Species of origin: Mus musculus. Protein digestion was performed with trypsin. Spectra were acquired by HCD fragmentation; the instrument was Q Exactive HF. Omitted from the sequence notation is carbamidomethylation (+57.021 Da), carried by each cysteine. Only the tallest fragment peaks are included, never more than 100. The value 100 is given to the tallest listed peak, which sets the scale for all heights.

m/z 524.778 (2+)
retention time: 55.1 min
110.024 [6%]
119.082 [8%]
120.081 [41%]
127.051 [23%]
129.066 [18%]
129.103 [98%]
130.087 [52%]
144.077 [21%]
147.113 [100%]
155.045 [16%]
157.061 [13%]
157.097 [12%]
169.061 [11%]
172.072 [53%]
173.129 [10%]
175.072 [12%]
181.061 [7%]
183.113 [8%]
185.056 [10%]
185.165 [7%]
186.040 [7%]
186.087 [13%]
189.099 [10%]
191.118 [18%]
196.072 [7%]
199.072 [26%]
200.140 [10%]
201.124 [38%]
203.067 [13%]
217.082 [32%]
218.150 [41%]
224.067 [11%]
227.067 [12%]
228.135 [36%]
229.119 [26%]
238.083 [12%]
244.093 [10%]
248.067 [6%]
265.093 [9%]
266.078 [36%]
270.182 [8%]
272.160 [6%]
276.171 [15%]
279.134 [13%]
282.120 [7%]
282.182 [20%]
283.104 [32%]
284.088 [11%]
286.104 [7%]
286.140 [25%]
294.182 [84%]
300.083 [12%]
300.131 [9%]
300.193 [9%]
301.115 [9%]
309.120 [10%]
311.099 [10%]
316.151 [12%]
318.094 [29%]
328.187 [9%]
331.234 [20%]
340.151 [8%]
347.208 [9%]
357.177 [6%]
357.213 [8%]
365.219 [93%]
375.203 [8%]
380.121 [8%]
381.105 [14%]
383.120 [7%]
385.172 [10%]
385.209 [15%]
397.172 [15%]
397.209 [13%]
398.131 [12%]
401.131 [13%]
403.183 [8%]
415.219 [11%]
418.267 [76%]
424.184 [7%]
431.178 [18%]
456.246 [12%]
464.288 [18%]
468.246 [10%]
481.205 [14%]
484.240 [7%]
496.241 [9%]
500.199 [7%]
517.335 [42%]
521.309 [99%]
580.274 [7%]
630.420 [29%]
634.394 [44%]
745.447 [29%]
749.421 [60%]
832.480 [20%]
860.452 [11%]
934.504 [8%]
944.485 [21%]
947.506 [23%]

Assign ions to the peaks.
120.081,immonium F
129.103,y1-H2O
130.087,y1-NH3
144.077,a2
147.113,y1
155.045,b2-NH3
172.072,b2
228.135,int GVA
270.182,int LGV
276.171,y2-H2O
282.120,b3-H2O
283.104,b3-NH3
286.140,int DLG
294.182,y2
300.131,b3
301.115,int GQD
347.208,y3-H2O
357.177,int QDL
365.219,y3
375.203,int GVAF
385.209,int DLGV
398.131,b4-NH3
464.288,y4
521.309,y5
634.394,y6
749.421,y7
860.452,y8-NH3
934.504,y9

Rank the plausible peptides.
NGQDLGVAFK (confidence 0.99)

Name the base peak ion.
Peak m/z 147.113 -> y1: the last residue (K), charge 1+.

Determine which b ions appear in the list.
b2 and b3.

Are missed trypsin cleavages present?
It has none.

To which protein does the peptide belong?
Heterogeneous nuclear ribonucleoprotein U (Hnrnpu, Q8VEK3), residues 400 to 409.